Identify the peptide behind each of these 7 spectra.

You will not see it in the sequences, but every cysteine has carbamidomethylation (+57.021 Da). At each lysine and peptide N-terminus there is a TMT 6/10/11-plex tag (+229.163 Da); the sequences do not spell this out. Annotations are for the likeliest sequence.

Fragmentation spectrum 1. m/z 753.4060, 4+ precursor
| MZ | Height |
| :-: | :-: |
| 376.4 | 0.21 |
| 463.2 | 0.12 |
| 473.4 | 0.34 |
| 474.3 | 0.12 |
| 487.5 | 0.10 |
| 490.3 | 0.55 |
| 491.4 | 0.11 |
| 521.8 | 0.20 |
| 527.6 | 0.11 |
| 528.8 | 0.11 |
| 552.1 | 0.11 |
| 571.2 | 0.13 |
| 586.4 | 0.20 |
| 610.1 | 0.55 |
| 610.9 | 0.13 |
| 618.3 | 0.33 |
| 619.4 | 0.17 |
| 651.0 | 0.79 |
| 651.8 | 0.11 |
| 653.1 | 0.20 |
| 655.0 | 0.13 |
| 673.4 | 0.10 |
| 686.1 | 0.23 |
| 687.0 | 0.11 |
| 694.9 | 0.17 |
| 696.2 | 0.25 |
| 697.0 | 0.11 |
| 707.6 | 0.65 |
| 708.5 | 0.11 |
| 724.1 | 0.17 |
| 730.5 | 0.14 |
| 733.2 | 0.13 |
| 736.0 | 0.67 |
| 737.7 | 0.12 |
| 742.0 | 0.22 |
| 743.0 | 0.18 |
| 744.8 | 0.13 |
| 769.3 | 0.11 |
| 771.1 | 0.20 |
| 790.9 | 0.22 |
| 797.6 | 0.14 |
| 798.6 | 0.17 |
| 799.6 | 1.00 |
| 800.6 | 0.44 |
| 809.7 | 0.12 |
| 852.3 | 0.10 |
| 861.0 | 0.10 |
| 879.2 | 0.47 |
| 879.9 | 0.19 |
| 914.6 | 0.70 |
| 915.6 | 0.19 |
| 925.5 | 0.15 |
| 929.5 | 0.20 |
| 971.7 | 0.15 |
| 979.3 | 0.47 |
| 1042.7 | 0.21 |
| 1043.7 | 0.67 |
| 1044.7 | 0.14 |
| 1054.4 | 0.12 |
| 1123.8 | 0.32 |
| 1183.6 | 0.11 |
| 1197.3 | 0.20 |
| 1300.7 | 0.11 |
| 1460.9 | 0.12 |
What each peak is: 376.4 [y1], 473.4 [y2-NH3], 474.3 [y2-NH3 isotope], 490.3 [y2], 491.4 [y2 isotope], 571.2 [y10^3], 618.3 [y3], 619.4 [y3 isotope], 651.0 [b9^2], 694.9 [y13^3], 707.6 [b10^2], 736.0 [b11^2], 771.1 [y8^2], 799.6 [y9^2], 852.3 [y17^3], 914.6 [b12^2], 925.5 [y5], 929.5 [b6], 979.3 [b13^2], 1042.7 [b7], 1043.7 [b14^2], 1054.4 [y6], 1123.8 [b15^2], 1183.6 [y7], 1197.3 [b16^2], 1300.7 [b9]
Candidates, best first: {"VQTLEELEELGKEECFQNK": "confident"}

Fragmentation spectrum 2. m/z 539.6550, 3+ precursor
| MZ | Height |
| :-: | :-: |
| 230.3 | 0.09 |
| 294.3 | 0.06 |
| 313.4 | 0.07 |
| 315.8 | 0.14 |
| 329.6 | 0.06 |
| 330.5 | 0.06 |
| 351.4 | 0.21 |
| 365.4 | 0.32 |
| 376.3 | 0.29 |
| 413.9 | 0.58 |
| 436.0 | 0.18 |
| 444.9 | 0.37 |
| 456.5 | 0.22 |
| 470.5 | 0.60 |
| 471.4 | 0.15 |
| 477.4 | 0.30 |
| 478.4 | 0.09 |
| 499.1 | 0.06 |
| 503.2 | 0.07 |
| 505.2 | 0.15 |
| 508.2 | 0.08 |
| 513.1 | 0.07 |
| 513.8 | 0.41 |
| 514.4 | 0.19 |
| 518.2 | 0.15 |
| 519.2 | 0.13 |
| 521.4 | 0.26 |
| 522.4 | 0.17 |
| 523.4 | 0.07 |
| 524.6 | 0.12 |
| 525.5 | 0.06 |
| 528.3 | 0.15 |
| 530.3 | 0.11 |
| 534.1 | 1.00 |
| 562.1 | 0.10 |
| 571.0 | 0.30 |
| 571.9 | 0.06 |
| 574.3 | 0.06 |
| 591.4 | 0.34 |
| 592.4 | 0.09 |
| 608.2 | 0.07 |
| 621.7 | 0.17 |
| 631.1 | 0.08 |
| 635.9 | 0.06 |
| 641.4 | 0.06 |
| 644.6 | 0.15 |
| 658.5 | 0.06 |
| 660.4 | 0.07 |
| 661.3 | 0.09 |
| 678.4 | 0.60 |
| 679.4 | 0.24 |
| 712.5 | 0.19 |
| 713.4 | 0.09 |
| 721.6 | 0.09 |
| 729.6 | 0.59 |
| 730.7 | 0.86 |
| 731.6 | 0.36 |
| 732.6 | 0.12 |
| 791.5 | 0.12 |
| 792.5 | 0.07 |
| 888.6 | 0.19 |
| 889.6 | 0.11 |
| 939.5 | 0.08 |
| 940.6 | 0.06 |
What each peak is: 294.3 [b3^2], 329.6 [b4^2], 365.4 [b5^2], 376.3 [y1], 413.9 [b6^2], 436.0 [y6-H2O^2], 444.9 [y6^2], 470.5 [b7^2], 477.4 [y2], 478.4 [y2 isotope], 513.8 [b8^2], 571.0 [b9^2], 574.3 [y3-NH3], 591.4 [y3], 592.4 [y3 isotope], 621.7 [b10^2], 641.4 [b4-NH3], 658.5 [b4], 660.4 [y4-H2O], 678.4 [y4], 679.4 [y4 isotope], 712.5 [b5-NH3], 713.4 [b5-NH3 isotope], 729.6 [b5], 791.5 [y5], 792.5 [y5 isotope], 888.6 [y6], 889.6 [y6 isotope], 939.5 [b7]
Candidates, best first: {"RSNAAPLSNTK": "confident"}

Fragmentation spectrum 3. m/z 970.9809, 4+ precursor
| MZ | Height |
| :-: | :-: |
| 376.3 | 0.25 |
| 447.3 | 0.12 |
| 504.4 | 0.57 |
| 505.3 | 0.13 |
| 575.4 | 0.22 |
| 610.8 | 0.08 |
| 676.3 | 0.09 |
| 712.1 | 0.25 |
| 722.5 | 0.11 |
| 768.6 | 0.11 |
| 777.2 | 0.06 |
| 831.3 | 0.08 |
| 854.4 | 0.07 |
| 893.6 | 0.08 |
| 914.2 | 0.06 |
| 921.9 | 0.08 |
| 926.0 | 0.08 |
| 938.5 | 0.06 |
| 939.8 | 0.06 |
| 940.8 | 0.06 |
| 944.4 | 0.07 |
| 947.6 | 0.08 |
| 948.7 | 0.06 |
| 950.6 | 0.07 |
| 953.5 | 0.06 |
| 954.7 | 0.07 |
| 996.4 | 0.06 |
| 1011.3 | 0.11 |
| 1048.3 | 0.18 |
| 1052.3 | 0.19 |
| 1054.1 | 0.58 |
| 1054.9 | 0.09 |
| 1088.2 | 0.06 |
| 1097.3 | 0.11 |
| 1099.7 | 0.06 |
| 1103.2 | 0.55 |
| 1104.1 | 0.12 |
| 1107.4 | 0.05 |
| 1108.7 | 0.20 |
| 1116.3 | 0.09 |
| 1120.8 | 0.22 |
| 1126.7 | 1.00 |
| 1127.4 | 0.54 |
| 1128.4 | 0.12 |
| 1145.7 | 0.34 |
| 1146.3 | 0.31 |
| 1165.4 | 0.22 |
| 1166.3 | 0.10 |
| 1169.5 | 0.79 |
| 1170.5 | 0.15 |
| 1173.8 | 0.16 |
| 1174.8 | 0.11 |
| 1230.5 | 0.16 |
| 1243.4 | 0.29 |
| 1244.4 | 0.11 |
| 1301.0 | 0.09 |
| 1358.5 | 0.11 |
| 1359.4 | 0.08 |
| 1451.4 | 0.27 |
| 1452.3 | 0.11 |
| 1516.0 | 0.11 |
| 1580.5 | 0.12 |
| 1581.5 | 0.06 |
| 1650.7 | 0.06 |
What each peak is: 376.3 [y1], 447.3 [y2], 504.4 [y3], 505.3 [y3 isotope], 575.4 [y4], 610.8 [b9^2], 676.3 [b10^2], 712.1 [y17^3 or b11^2], 722.5 [y5], 1052.3 [b17^2], 1099.7 [b18-H2O^2], 1103.2 [y27^3], 1108.7 [b18^2], 1116.3 [y18^2], 1173.8 [y19^2], 1230.5 [y20^2], 1243.4 [b20^2], 1301.0 [b21^2], 1358.5 [b22^2], 1451.4 [b24^2], 1516.0 [b25^2], 1580.5 [b26^2], 1650.7 [b13]
Candidates, best first: {"GEASEDLCEMALDPELLLLRDDGEEEFAGAK": "confident"}

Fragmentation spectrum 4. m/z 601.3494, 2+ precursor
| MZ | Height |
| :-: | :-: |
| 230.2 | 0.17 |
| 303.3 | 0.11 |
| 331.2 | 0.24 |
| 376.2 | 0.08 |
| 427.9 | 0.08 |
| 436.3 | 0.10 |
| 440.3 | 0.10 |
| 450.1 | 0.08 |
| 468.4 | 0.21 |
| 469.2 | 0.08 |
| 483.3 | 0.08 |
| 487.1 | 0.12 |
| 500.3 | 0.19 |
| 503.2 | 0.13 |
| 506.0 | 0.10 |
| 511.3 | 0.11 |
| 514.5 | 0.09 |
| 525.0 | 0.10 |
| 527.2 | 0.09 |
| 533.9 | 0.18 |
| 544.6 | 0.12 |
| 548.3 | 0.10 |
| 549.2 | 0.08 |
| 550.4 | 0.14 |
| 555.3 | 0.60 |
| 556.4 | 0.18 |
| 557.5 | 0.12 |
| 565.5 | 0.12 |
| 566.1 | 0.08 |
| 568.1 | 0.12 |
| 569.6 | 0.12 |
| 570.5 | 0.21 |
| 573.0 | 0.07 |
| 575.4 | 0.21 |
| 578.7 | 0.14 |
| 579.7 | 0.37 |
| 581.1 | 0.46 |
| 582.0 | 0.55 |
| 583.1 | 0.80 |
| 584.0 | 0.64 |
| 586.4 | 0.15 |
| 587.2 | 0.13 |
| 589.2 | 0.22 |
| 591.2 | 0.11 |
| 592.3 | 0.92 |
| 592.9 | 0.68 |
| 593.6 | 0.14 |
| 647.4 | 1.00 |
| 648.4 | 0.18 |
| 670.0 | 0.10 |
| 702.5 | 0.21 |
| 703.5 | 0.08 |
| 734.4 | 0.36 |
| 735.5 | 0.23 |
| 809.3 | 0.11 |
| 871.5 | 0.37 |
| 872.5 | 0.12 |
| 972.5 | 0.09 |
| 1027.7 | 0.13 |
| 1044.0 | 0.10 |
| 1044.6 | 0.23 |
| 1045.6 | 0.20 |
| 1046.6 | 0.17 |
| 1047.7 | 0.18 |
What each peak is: 303.3 [a1], 331.2 [b1], 376.2 [y1], 436.3 [y6^2], 440.3 [a2], 468.4 [b2], 469.2 [b2 isotope], 550.4 [y3], 555.3 [b3], 556.4 [b3 isotope], 592.3 [p-H2O^2], 647.4 [y4], 648.4 [y4 isotope], 734.4 [y5], 871.5 [y6], 872.5 [y6 isotope]
Candidates, best first: {"THSPSSK": "fairly confident"}

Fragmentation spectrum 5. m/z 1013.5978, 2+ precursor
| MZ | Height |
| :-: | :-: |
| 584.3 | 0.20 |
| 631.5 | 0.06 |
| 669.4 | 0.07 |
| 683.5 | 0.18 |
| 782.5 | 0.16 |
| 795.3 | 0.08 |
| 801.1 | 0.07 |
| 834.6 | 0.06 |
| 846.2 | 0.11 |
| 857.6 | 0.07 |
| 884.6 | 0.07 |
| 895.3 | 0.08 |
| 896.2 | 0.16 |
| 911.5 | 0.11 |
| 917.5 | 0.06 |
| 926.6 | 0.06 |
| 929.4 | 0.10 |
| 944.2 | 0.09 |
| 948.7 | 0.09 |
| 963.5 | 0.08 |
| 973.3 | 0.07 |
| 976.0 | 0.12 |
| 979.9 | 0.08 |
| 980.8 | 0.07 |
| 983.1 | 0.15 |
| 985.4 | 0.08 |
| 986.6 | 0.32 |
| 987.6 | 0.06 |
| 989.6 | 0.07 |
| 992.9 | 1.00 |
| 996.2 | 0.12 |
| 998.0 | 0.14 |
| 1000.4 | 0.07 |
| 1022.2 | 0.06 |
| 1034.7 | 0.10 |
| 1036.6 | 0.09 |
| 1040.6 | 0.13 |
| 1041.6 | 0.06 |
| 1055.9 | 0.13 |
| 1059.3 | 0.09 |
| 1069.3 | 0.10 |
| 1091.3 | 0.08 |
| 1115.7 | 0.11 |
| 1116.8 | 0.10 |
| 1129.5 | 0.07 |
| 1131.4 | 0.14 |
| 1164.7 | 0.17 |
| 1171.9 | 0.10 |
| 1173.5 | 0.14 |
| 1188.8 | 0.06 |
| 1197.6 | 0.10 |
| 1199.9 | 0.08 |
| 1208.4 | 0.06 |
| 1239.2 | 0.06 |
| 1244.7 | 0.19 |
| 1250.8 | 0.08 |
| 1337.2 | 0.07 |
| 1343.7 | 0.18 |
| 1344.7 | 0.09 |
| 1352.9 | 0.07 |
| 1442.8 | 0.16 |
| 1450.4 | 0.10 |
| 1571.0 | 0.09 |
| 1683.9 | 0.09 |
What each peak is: 584.3 [b3], 683.5 [b4], 782.5 [b5], 911.5 [b6], 986.6 [y9], 987.6 [y9 isotope], 1040.6 [b7], 1041.6 [b7 isotope], 1115.7 [y10], 1116.8 [y10 isotope], 1244.7 [y11], 1343.7 [y12], 1344.7 [y12 isotope], 1442.8 [y13], 1571.0 [y14], 1683.9 [y15]
Candidates, best first: {"LLQVVEEPQALAAFLR": "confident"}

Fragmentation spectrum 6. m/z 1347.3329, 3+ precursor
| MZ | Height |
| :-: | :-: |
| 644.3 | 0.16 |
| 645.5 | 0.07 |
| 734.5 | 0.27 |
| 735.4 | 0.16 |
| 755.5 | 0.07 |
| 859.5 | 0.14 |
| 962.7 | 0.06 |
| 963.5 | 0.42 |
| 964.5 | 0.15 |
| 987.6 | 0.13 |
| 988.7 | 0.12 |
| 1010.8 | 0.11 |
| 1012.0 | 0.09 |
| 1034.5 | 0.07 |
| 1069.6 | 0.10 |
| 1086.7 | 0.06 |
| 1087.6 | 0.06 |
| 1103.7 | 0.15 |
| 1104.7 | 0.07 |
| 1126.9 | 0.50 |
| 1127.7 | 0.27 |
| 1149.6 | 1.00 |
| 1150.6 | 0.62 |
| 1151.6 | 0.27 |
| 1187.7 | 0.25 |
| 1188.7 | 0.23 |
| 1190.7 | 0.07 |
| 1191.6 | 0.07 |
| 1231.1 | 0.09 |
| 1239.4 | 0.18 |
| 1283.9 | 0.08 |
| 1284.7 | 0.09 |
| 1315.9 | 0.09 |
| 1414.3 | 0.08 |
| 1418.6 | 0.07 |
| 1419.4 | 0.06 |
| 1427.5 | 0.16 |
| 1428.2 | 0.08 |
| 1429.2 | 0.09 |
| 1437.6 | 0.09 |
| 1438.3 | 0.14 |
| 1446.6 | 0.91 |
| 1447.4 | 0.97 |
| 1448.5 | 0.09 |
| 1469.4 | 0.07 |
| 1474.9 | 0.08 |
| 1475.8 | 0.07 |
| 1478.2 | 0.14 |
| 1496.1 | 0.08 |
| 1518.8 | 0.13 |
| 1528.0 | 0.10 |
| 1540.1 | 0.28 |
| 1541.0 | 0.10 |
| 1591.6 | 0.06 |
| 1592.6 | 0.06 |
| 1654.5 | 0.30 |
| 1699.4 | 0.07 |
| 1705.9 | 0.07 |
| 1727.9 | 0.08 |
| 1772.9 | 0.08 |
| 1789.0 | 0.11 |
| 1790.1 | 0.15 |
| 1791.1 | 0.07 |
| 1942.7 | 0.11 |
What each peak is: 644.3 [y5 or y11^2], 734.5 [b4], 735.4 [b4 isotope], 755.5 [y6-NH3], 859.5 [y7], 963.5 [b6], 964.5 [b6 isotope], 987.6 [y8], 1034.5 [b7], 1086.7 [y9], 1126.9 [b16^2], 1149.6 [b8], 1150.6 [b8 isotope], 1187.7 [y10], 1188.7 [y10 isotope], 1190.7 [b17^2], 1239.4 [y19^2], 1283.9 [b18^2], 1427.5 [b21^2], 1446.6 [y23^2], 1474.9 [y13], 1475.8 [y13 isotope], 1591.6 [b24^2], 1789.0 [y15]
Candidates, best first: {"IEFDNDADPTSESKEDQWMGVTVQSQGPGGK": "fairly confident"}

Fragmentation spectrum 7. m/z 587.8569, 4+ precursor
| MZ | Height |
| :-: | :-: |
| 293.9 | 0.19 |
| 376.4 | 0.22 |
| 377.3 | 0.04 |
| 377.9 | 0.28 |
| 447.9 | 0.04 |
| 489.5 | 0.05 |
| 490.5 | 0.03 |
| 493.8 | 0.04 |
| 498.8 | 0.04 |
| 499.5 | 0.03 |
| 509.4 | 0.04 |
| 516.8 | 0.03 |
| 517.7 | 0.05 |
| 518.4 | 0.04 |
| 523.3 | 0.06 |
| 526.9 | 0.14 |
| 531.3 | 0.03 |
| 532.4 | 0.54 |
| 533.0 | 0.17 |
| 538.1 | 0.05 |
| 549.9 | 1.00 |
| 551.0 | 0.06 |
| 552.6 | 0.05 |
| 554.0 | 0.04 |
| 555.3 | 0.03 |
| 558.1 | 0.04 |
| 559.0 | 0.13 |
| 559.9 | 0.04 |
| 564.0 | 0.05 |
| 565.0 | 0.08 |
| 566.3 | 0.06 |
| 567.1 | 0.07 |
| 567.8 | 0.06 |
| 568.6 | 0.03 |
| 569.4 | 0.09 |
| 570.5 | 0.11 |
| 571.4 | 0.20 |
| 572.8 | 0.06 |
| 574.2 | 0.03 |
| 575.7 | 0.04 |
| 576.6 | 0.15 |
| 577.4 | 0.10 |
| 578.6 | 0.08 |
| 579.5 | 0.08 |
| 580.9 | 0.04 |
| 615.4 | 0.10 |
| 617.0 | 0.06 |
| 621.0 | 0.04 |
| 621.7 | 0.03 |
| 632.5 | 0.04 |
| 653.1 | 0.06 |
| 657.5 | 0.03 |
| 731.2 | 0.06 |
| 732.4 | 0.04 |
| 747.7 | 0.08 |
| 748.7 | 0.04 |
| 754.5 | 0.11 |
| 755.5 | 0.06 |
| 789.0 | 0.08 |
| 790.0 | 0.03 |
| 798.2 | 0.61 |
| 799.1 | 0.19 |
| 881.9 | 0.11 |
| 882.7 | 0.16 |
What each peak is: 293.9 [y3^2], 376.4 [y1], 377.3 [y1 isotope], 377.9 [y5^2], 489.5 [y2], 532.4 [b10^3], 549.9 [y8-H2O^2], 559.0 [y8^2], 569.4 [y3-NH3], 657.5 [y4], 754.5 [y5], 755.5 [y5 isotope], 789.0 [b10-H2O^2], 798.2 [b10^2], 881.9 [b12^2 or y14^2]
Candidates, best first: {"KRPTGSFNFTPAPLK": "confident"}

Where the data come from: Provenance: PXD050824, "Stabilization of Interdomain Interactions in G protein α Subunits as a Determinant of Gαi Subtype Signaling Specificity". Taxonomy: Homo sapiens. Proximity-labeling proteomics compared the interaction partners of the closely related G protein subunits Gαi1 and Gαi2 to explain why Gαi1 engages targets such as PDZ-RhoGEF more strongly. Labeled proteins were digested on bead, multiplexed with TMT 11-plex and fractionated, so each run mixes all conditions. enzyme=trypsin. The instrument in this experiment was Orbitrap Fusion; ions were fragmented by CID. Fragments were measured at unit resolution, so match them within 0.5 m/z.